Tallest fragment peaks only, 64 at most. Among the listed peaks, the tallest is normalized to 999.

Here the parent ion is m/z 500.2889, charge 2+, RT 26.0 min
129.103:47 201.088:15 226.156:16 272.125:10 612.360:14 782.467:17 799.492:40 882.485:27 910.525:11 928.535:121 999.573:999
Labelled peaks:
799.492 y7
928.535 y8
201.088 b2
272.125 b3
910.525 b8
612.360 y5-NH3
782.467 y7-NH3
999.573 prec
Peptide call: AEAVQRVRA
Estimated probability: 0.99
Modifications: none; Theoretical neutral mass: 998.5621 Da; Bonds covered: 4 of 8; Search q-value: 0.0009; Protein match: Nucleolar protein 6 (NOL6, Q9H6R4); Species: Homo sapiens; Measured neutral mass: 998.563 Da

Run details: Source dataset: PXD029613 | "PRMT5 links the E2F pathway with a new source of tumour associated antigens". The sample comes from Homo sapiens. Recorded for this sample: strain: HCT116; material: colon cancer cells. A protease was not used on the sample before the peptides were measured. The mass spectrometer used for acquisition was Orbitrap Fusion Lumos.